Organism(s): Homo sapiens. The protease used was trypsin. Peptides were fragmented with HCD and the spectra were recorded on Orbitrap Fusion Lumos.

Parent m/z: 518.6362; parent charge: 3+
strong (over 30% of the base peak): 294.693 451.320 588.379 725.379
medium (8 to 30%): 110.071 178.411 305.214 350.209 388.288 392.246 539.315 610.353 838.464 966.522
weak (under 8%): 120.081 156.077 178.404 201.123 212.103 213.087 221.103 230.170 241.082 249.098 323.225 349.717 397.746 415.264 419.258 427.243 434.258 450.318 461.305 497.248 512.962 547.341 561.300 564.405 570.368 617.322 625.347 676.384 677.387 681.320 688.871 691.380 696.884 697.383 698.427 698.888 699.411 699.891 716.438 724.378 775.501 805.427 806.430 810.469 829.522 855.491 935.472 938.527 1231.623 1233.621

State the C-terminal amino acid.
K (lysine).

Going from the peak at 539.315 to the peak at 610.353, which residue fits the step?
The gap amounts to 71.038; the matching residue is alanine (A) at residue mass 71.037.

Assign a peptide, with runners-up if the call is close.
[+304.2071]-SFADLQHK[+304.2071] (99%)

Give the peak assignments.
mz,ion
110.07,immonium H
120.08,immonium F
294.69,y2++
305.21,intact tag
350.21,y3-NH3++
392.25,b1
415.26,y4++
451.32,y1
512.96,precursor-NH3+++
539.32,b2
570.37,y2-H2O
588.38,y2
610.35,b3
697.38,a4
698.43,y3-H2O
699.41,y3-NH3
716.44,y3
725.38,b4
810.47,a5
829.52,y4
838.46,b5
938.53,a6
966.52,b6

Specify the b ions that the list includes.
b1, b2, b3, b4, b5 and b6.